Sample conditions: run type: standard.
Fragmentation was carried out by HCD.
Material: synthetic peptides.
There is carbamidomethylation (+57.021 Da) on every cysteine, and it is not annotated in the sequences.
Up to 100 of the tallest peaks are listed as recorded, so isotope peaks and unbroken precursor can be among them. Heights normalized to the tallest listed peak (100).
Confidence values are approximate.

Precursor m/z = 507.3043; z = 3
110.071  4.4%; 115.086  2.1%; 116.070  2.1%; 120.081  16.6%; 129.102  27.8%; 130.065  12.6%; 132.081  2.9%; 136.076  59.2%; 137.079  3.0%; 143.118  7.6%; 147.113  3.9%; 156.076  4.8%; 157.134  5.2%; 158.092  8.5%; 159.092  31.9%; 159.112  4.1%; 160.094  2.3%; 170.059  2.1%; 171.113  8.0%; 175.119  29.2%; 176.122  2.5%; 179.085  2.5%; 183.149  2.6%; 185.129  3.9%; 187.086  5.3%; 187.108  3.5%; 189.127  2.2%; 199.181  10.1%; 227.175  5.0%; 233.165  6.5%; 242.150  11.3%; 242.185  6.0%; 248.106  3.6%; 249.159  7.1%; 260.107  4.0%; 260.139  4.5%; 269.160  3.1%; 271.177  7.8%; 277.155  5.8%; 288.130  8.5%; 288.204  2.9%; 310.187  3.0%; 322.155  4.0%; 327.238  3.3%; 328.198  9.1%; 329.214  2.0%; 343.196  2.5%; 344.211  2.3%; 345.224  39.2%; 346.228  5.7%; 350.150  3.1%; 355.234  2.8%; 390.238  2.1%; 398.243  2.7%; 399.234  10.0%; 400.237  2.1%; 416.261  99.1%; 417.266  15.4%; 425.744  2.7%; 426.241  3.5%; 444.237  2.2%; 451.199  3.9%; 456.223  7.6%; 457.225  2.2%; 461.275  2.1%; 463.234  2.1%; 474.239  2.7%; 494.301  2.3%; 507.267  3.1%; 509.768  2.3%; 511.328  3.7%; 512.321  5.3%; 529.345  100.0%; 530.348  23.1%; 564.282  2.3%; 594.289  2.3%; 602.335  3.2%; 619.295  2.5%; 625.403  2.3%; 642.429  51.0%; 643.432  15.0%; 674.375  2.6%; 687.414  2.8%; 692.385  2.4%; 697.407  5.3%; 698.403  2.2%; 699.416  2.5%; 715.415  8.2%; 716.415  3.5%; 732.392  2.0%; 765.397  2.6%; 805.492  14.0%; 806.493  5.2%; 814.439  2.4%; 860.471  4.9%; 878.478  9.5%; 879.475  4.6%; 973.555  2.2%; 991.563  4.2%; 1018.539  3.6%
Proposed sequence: LKSVTWYLLAGLR
How sure: confident
Modifications: none
Formula: C73H118N18O17
Share of listed intensity explained: 78%
Bond coverage: 9 of 12
Order taken from the database: L1-K2, V4-W6
Marked peaks: y5 (529.345) | y4 (416.261) | immonium Y (136.076) | y6 (642.429) | y3 (345.224) | immonium W (159.092) | y1 (175.119) | y5 isotope (530.348) | y4 isotope (417.266) | y6 isotope (643.432) | y7 (805.492) | LAG internal (242.150) | LL-CO internal (199.181) | y4-NH3 (399.234) | b7 (878.478) | y3-NH3 (328.198) | y1-NH3 (158.092) | b6 (715.415) | GL internal (171.113) | y2-NH3 (271.177) | GL-CO internal (143.118) | YL-CO internal (249.159) | b2 (242.185) | YL internal (277.155) | y3 isotope (346.228) | y5-NH3 (512.321) | b6-H2O (697.407) | y7 isotope (806.493) | LA-CO internal (157.134) | LL internal (227.175) | b7-H2O (860.471) | b7 isotope (879.475) | b8 (991.563) | SV-CO internal (159.112) | WY-CO internal (322.155) | TWY internal (451.199) | LA internal (185.129) | b5-H2O (511.328) | SV internal (187.108) | b6 isotope (716.415) | WY internal (350.150) | immonium Y isotope (137.079) | y2 (288.204) | a6 (687.414) | LLAG internal (355.234) | y1 isotope (176.122) | y6-NH3 (625.403) | immonium W isotope (160.094) | TWYL internal (564.282) | b8-H2O (973.555) | YLLA internal (461.275) | WYL internal (463.234) | YLL internal (390.238) | y4-NH3 isotope (400.237) | b3 (329.214)